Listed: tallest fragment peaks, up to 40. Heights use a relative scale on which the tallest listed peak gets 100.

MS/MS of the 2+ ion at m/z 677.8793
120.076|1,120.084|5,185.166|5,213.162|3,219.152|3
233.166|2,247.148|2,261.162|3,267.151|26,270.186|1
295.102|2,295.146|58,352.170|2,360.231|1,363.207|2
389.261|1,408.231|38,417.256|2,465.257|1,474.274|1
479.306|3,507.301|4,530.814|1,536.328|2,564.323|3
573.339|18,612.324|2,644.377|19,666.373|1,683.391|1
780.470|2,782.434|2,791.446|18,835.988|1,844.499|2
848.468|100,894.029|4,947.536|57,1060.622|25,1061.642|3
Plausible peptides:
1. FFLVGFAPLTSR | secure, 99%
Modifications: none; Monoisotopic mass: 1353.7445 Da; Bonds covered: 6 of 11; Precursor neutral mass: 1353.744 Da
What each peak is: 573.339 y5+ | 644.377 y6+ | 791.446 y7+ | 848.468 y8+ | 947.536 y9+ | 474.274 y9++ | 1060.622 y10+ | 530.814 y10++ | 295.146 b2+ | 408.231 b3+ | 507.301 b4+ | 564.323 b5+ | 782.434 b7+ | 267.151 a2+ | 479.306 a4+ | 536.328 a5+ | 185.166 int. LV-CO | 213.162 int. LV | 233.166 int. FL-CO | 261.162 int. FL | 360.231 int. FLV

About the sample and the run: Taxonomy: Diplonema papillatum. Experimental condition: strain: ATCC 50162; material: cells; medium: ocean salt medium with 1% horse serum and 0.04% yeast extract; time: late exponential phase. The enzyme used for digestion was trypsin. Mass spectrometer used: LTQ Orbitrap Elite. Processing: isotope clusters collapsed and converted to charge 1; other peaks left as measured.